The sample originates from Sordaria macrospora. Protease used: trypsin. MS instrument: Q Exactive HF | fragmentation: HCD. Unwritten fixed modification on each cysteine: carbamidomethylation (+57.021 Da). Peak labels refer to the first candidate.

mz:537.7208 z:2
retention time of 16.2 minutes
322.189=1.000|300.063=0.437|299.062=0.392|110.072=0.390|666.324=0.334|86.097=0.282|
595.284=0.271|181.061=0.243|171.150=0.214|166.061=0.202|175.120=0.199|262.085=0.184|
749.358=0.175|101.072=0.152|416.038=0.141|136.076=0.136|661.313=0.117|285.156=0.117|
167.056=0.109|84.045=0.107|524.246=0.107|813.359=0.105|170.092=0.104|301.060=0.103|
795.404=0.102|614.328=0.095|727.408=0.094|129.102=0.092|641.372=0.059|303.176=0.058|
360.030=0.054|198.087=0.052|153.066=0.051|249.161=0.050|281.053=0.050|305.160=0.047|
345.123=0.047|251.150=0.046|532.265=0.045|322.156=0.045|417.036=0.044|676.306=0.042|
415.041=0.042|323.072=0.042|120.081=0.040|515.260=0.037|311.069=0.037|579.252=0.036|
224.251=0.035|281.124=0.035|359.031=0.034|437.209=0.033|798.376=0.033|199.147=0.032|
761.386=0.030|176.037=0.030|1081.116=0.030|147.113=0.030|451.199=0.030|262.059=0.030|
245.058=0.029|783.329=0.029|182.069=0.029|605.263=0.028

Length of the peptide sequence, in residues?
The peptide is 9 residues long.

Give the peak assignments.
175.12: y1 | 322.19: y2 | 437.21: y3 | 524.25: y4 | 595.28: y5 | 666.32: y6 | 813.36: y7 | 262.09: b2 | 305.16: y2-NH3 | 749.36: y7-CH4SO | 198.09: b2-CH4SO | 245.06: b2-NH3 | 345.12: b3-CH4SO | 120.08: imm. F

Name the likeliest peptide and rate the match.
NM[Oxidation]M[Oxidation]AASDFR (high, 99%)

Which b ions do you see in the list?
b2.

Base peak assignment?
At m/z 322.189 the ion is y2, which denotes the last 2 residues (FR), charge 1+.

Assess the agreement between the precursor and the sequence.
Using the theoretical m/z of 537.7208, one obtains an error of 0.0 ppm.